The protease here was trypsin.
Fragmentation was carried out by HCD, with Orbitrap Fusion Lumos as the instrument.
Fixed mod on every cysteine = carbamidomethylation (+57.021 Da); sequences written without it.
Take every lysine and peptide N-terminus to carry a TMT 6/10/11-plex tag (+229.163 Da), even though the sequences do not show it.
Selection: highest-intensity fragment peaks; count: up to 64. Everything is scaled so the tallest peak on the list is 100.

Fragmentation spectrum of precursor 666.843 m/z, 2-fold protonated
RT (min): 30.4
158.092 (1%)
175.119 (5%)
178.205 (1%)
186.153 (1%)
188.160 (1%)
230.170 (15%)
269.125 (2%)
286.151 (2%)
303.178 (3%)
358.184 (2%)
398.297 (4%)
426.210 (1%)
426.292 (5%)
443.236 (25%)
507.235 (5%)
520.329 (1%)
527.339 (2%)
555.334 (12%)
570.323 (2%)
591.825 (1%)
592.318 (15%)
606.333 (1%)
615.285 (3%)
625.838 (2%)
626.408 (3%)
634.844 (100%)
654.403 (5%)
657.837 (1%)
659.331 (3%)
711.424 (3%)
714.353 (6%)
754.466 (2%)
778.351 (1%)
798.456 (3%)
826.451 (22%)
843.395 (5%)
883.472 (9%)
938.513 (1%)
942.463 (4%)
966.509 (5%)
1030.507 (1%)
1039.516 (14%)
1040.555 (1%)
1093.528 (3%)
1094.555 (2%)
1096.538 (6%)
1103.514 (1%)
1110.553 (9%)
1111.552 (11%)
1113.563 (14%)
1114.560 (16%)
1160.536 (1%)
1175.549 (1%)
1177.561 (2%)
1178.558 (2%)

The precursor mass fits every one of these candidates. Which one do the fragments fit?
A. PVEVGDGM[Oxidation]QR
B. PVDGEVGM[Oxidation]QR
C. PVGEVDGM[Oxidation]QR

(A)
Ion matches (b and y): 11 for A, 7 for B and 8 for C.

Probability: 99%
Matched peaks:
y1 +R: 175.119
y2 +Q: 303.178
y4 +GM[Oxidation]: 507.235
y7 +VGD: 778.351
b2 +PV: 426.292
b3 +E: 555.334
b4 +V: 654.403
b5 +G: 711.424
b6 +D: 826.451
b7 +G: 883.472
b8 +M[Oxidation]: 1030.507
y1-NH3: 158.092
y2-NH3: 286.151
y4-CH4SO: 443.236
y6-CH4SO: 615.285
y7-CH4SO: 714.353
y8-CH4SO: 843.395
y9-CH4SO: 942.463
b8-CH4SO: 966.509
a2: 398.297
a3: 527.339
a4: 626.408
a6: 798.456
prec-CH4SO²⁺: 634.844
prec-H2O²⁺: 657.837
cleaved tag: 230.170